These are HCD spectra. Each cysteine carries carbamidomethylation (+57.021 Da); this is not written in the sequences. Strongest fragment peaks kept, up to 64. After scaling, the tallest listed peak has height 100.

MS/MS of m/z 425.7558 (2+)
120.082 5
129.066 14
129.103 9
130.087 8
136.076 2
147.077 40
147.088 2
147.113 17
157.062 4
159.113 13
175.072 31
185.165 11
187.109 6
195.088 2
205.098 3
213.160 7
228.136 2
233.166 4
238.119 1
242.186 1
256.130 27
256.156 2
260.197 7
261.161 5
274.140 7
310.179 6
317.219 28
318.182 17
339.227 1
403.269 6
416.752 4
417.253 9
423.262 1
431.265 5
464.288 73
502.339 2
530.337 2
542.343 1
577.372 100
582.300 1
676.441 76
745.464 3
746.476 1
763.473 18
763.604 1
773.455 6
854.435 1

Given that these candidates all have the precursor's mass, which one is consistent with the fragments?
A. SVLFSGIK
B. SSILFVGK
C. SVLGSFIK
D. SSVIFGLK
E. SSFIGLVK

Chosen: D (SSVIFGLK). b and y ions matched: 5 for A, 4 for B, 4 for C, 9 for D and 4 for E.

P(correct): 99%
Peak annotations: 577.372 y5 | 676.441 y6 | 464.288 y4 | 147.077 a2 | 175.072 b2 | 317.219 y3 | 256.130 b3-H2O | 763.473 y7 | 318.182 int(IFG) | 147.113 y1 | 159.113 int(SV-CO) | 185.165 int(VI-CO) | 129.103 y1-H2O | 417.253 int(VIFG) | 130.087 y1-NH3 | 274.140 b3 | 213.160 int(VI) | 260.197 y2 | 187.109 int(SV) | 261.161 int(IF) | 431.265 int(IFGL) | 120.082 immonium F | 157.062 b2-H2O | 416.752 parent-H2O^2+ | 233.166 int(IF-CO) | 745.464 y7-H2O | 205.098 int(FG) | 242.186 y2-H2O